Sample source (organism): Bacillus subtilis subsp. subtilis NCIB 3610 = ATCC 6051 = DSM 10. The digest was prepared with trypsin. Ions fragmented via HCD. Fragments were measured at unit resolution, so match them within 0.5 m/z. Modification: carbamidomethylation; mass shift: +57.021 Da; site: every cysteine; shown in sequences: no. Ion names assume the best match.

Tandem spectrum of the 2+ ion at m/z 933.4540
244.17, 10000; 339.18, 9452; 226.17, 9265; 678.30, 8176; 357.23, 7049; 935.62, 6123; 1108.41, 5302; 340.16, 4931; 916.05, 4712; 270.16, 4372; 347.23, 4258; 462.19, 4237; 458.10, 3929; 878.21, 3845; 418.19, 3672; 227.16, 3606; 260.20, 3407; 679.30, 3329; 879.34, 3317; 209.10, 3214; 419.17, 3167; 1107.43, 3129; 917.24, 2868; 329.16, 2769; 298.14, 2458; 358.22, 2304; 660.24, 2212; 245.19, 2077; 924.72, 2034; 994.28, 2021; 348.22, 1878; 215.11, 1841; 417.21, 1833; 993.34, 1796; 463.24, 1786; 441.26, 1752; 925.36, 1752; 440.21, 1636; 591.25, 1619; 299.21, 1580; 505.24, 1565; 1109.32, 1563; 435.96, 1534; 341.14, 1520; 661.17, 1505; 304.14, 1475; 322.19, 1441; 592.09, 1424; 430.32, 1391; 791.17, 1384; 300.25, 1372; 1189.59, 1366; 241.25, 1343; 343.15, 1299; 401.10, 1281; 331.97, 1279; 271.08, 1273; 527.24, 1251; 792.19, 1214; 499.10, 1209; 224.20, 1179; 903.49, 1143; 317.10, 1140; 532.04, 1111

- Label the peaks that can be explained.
  260.20: y_2
347.23: y_3
462.19: y_4
591.25: y_5
678.30: y_6
993.34: y_9
1107.43: y_10
244.17: b_2
357.23: b_3
458.10: b_4
660.24: b_6
226.17: b_2-H2O
339.18: b_3-H2O
440.21: b_4-H2O
441.26: b_4-NH3
527.24: b_5-H2O
430.32: a_4
329.16: a_3 or y_3-H2O
924.72: parent-H2O²⁺
358.22: b_3 isotope
463.24: y_4 isotope
679.30: y_6 isotope

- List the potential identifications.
  DKLTSDVNDSISEDSIK, 99%

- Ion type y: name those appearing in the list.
  y2, y3, y4, y5, y6, y9 and y10.

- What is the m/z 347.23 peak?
  The peak at m/z 347.23 is y_3: the last 3 residues (SIK), charge 1+.